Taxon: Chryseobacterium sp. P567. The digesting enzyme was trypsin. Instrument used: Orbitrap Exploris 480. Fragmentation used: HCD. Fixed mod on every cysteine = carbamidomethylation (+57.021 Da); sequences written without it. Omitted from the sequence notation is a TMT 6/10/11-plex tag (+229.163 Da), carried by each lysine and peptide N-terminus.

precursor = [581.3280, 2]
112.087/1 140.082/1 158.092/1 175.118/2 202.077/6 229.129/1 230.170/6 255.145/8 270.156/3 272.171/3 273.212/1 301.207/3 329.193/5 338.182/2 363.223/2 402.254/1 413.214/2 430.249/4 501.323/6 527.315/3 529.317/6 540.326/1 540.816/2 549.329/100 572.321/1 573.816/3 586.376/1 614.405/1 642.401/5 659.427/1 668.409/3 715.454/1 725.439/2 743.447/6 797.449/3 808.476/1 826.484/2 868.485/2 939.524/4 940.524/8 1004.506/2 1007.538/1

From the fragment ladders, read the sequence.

The precursor ion at m/z 581.3280 carries charge 2+, so its neutral mass is 1160.641 Da.

b-ion ladder, read starting at the N-terminus, from a single proton (1.007):
b1 301.207: +300.200 = A with the terminal +229.16
b2 430.249: +129.042 = E
b3 529.317: +99.068 = V
b4 642.401: +113.084 = L/I
b5 743.447: +101.046 = T
Subtracting water and the last b ion from MH+: 400.19 = a gap, not read here

So far the sequence reads AEVLT<gap 400.19>, with masses in place of the unread parts. L stands for leucine or isoleucine, which have the same mass.

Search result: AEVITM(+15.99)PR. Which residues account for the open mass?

M(+15.99)PR weighs 400.189, for the gap of 400.19.
The peptide's calculated mass is 1160.643 Da.

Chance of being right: 99%
Explained peaks: 549.329 prec-CH4SO++ | 255.145 y2-NH3 | 529.317 b3 | 230.170 cleaved tag | 501.323 a3 | 743.447 b5 | 642.401 b4 | 430.249 b2 | 797.449 y7-CH4SO | 272.171 y2 | 668.409 y6-CH4SO | 301.207 b1 | 725.439 b5-H2O | 826.484 b6-CH4SO | 175.118 y1 | 715.454 a5 | 402.254 a2 | 158.092 y1-NH3 | 614.405 a4 | 273.212 a1 | 572.321 prec-H2O++ | 112.087 immonium R-NH3